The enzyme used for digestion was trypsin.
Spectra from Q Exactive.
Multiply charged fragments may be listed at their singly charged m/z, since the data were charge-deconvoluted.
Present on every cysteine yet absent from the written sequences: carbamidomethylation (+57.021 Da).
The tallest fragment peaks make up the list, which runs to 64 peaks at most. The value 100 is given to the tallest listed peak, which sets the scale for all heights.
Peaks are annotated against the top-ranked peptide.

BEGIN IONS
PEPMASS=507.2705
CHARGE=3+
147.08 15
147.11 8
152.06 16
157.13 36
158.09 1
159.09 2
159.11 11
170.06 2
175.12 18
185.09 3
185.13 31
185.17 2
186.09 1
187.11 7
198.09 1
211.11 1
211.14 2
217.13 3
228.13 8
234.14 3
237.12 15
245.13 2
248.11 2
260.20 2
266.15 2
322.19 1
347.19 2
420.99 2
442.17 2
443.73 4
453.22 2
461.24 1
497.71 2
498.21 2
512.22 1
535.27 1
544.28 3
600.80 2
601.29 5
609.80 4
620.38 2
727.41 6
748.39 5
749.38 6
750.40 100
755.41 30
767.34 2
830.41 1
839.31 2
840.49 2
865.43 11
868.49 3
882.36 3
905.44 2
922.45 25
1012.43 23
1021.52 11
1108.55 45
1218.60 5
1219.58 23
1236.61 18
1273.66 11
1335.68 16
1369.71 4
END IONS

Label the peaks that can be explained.
y7 750.40, y11 1108.55, a2 157.13, b2 185.13, y9 922.45, y12-NH3 1219.58, y12 1236.61, y1 175.12, y13 1335.68, int(SV-CO) 159.11, y8 865.43, y10 1021.52, int(VQ) 228.13, int(SV) 187.11, y12-H2O 1218.60, y12-H2O^2 609.80, y6^2 347.19, y9-NH3^2 453.22, y2 322.19, y1-NH3 158.09

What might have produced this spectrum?
ALVQSVGN[Deamidated]GASGRFR (confidence 99%)

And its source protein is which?
Histone H1.2 (hil-2, P15796), residues 96 to 110.

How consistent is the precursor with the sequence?
Theoretical m/z 507.2707; mass error -0.4 ppm.

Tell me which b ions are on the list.
b2.